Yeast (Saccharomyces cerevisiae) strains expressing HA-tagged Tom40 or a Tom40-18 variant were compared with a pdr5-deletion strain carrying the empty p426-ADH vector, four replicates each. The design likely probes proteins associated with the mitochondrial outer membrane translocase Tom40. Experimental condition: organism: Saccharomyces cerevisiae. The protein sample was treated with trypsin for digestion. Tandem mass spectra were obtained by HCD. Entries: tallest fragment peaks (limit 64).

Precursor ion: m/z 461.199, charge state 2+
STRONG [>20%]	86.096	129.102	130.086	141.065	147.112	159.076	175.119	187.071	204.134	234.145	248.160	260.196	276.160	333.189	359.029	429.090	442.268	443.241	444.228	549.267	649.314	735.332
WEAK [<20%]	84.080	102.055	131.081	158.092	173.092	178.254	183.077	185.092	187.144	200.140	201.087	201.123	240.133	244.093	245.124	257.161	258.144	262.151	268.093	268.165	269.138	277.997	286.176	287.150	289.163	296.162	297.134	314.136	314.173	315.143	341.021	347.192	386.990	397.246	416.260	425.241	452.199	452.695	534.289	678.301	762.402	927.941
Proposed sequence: GEGESEASR [near certain]
Explained intensity: 33%
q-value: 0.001
Measured neutral mass: 920.383 Da
Interpreted peaks: 102.055 -> imm E | 158.092 -> y1-NH3+ | 159.076 -> a2+ | 175.119 -> y1+ | 187.071 -> b2+ | 244.093 -> b3+ | 245.124 -> y2-NH3+ | 262.151 -> y2+ | 333.189 -> y3+ | 444.228 -> y4-H2O+ | 452.199 -> prec-H2O++ | 549.267 -> y5+ | 678.301 -> y6+ | 735.332 -> y7+